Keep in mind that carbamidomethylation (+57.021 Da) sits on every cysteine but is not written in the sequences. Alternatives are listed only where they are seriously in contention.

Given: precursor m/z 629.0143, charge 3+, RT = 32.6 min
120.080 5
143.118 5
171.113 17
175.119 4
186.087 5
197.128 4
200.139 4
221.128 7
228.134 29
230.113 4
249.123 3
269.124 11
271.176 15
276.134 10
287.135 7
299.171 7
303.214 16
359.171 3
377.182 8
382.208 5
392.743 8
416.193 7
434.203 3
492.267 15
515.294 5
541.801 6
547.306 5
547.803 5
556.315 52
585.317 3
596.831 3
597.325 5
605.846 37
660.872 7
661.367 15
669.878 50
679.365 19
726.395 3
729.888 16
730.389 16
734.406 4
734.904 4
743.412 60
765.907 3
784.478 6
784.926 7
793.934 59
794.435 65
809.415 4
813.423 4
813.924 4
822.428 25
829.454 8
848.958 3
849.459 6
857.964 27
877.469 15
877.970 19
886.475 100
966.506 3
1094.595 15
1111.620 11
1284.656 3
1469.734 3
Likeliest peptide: IGGATFQVPTEIRPDRK
Match probability: 99%
Molecular formula: C83H137N25O25
Calculated mass: 1884.0217 Da
Cleavages seen: 12 of 16
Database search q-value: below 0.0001
Stretches of unproven order: P9-E11, I12-R13, R16-K17
Peak assignments: imm(F) 120.08, a2 143.12, b2 171.11, GGA internal 186.09, VP internal 197.13, a3 200.14, TF-CO internal 221.13, b3 228.13, GAT internal 230.11, TF internal 249.12, a4 271.18, FQ internal 276.13, GGAT internal 287.14, b4 299.17, y2 303.21, TFQ-H2O internal 359.17, TFQ internal 377.18, b5-H2O 382.21, y6^2 392.74, y4 515.29, y9-H2O^2 547.31, y9-NH3^2 547.80, y9^2 556.32, y10^2 605.85, y11-H2O^2 660.87, y11-NH3^2 661.37, y11^2 669.88, b14^2 734.41, y12-NH3^2 734.90, y12^2 743.41, y6 784.48, y13-H2O^2 784.93, y13^2 793.93, y13^2 iso1 794.44, y14^2 829.45, y15-H2O^2 848.96, y15-NH3^2 849.46, y15^2 857.96, y16-H2O^2 877.47, y16-NH3^2 877.97, y16^2 886.48, y9-NH3 1094.60, y9 1111.62

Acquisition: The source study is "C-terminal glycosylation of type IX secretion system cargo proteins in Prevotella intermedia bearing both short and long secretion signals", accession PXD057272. Sample from Prevotella intermedia ATCC 25611 = DSM 20706. Sample conditions: strain: ATCC 25611; medium: brain-heart infusion and tryptic soy broth with hemin, vitamin K and cysteine; time: 24 h growth. Digestion enzyme: trypsin. Instrument | Orbitrap Fusion Lumos.